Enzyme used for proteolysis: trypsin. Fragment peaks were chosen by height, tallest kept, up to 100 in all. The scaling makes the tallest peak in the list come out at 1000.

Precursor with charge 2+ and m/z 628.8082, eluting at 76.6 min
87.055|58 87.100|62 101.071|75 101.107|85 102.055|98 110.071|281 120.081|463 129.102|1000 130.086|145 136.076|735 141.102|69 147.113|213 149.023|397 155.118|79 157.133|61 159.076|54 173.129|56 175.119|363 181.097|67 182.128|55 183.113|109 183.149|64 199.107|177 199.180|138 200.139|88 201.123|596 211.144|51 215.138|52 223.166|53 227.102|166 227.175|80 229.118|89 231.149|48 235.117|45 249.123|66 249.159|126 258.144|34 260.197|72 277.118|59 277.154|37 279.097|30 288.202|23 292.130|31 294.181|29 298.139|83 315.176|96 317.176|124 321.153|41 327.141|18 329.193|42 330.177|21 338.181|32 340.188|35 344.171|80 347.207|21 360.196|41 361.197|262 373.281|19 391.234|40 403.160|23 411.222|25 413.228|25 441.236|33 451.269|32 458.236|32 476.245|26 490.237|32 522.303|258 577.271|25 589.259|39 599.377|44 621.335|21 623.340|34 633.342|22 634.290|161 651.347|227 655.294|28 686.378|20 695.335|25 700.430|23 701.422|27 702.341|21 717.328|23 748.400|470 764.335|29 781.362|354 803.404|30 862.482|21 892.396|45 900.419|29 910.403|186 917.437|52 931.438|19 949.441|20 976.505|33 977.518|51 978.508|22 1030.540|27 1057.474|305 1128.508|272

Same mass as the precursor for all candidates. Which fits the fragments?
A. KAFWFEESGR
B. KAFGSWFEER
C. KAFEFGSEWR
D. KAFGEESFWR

Candidate C: KAFEFGSEWR. Matching b and y ions: 6 for A, 6 for B, 12 for C and 7 for D.

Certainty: 99%
Identified fragments: 101.107 -> a_1, 102.055 -> immonium E, 120.081 -> immonium F, 175.119 -> y_1, 182.128 -> b_2-H2O, 183.113 -> b_2-NH3, 200.139 -> b_2, 292.130 -> int. FGS, 329.193 -> b_3-H2O, 330.177 -> b_3-NH3, 344.171 -> y_2-NH3, 347.207 -> b_3, 361.197 -> y_2, 403.160 -> int. SEW, 458.236 -> b_4-H2O, 476.245 -> b_4, 490.237 -> y_3, 577.271 -> y_4, 634.290 -> y_5, 764.335 -> y_6-NH3, 781.362 -> y_6, 892.396 -> y_7-H2O, 910.403 -> y_7, 1057.474 -> y_8, 1128.508 -> y_9